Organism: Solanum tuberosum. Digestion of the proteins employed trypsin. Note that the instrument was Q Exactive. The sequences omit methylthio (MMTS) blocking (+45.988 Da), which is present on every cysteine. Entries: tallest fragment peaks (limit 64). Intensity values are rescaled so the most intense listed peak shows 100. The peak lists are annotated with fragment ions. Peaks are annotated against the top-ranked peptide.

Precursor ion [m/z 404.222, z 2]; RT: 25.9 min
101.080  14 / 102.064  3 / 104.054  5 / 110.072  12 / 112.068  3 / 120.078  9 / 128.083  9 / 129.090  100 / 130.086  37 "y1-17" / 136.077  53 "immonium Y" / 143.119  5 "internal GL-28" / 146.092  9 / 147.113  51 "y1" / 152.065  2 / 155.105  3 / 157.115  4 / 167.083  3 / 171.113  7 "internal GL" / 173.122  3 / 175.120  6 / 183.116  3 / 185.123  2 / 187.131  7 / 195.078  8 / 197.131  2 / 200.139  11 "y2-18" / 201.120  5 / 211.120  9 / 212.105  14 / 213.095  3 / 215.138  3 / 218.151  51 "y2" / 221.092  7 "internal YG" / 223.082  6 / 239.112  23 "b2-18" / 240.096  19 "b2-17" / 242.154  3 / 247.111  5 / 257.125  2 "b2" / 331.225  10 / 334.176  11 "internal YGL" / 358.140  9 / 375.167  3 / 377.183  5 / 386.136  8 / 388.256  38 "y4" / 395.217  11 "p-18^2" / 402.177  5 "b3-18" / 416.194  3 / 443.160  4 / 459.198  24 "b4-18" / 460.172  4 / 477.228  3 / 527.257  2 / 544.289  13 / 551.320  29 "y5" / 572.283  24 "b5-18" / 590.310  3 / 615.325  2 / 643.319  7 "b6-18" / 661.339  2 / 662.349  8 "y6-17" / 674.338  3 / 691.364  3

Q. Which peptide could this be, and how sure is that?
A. QQYGLAK - 90%